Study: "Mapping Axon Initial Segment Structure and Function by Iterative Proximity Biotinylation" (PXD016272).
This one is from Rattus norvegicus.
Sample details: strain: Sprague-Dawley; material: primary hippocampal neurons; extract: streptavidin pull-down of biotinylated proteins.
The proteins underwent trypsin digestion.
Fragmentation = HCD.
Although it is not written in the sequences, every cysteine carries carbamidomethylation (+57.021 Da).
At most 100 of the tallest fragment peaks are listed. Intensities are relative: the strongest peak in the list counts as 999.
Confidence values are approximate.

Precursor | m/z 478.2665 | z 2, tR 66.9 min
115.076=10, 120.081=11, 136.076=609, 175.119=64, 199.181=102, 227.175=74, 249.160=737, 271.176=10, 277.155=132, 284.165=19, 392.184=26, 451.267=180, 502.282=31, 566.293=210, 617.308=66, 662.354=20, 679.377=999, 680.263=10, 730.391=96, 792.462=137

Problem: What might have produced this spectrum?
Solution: YILDYLR (0.99)

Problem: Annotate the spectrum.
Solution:
imm Y 136.08
y1 175.12
int. IL-CO 199.18
int. IL 227.18
a2 249.16
y2-NH3 271.18
b2 277.16
int. LDY 392.18
y3 451.27
y4 566.29
y5-NH3 662.35
y5 679.38
y6 792.46

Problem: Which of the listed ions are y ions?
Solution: y1, y3, y4, y5 and y6.

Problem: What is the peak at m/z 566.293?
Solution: That peak, m/z 566.293, is y4: the last 4 residues (DYLR), charge 1+.

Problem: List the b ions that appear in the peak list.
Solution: b2.